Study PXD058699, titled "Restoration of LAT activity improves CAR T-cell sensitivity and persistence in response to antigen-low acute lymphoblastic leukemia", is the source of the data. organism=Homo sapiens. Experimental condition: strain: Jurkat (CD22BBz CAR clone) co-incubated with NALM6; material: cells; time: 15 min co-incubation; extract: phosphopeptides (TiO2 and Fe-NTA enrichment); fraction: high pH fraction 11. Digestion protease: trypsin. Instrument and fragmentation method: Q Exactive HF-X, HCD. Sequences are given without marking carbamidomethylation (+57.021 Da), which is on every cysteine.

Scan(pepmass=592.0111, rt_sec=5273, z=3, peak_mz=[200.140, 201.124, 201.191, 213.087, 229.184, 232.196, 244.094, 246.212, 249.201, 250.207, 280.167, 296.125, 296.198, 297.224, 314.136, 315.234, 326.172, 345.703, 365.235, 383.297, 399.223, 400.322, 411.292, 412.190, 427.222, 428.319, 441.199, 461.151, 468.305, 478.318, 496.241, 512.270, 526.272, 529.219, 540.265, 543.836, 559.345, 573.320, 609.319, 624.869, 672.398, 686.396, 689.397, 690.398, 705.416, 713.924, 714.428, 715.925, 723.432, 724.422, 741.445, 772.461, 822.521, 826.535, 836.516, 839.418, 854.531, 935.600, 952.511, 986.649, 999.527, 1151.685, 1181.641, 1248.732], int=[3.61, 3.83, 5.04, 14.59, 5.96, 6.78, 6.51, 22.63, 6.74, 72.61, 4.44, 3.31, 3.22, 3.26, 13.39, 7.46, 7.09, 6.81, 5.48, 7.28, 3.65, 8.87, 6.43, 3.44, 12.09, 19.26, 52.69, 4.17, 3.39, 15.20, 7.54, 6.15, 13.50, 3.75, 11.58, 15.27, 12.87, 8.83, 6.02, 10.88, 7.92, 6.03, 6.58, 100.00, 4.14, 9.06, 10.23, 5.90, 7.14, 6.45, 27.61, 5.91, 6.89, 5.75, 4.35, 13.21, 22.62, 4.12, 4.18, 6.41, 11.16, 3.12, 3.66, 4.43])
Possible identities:
#1 K[+4.0251]LS[+79.9663]LPTDLK[+4.0251]PDLDVK[+4.0251] | secure, 99%
Mods: a SILAC label on K1, phosphorylation on S3, a SILAC label on K9 and a SILAC label on K15
Formula: C76H121[2H]12N18O27P
Cleavages seen: 9 of 14
Protein's organism: Homo sapiens
Fragment matches:
y(6) 690.398
y(2) 250.207
PDLD internal 441.199
b(7)-H3PO4 741.445
b(2) 246.212
b(8)-H3PO4 854.531
b(4)-H3PO4 428.319
y(4) 478.318
PD internal 213.087
PTD internal 314.136
b(7) 839.418
LPTD internal 427.222
PDLDV internal 540.265
y(11)++ 624.869
b(13)-H3PO4++ M+1 714.428
b(13)-H3PO4++ 713.924
b(3)-H3PO4 315.234
PDL internal 326.172
y(7) 822.521
y(6)++ 345.703
y(2)-H2O 232.196
b(9)-H3PO4 986.649
b(2)-NH3 229.184
y(14)-H3PO4++ 772.461
y(13)-H3PO4++ 715.925
y(3) 365.235
y(11) 1248.732
b(8) 952.511
y(8) 935.600
y(8)++ 468.305
PTD-H2O internal 296.125
y(10) 1151.685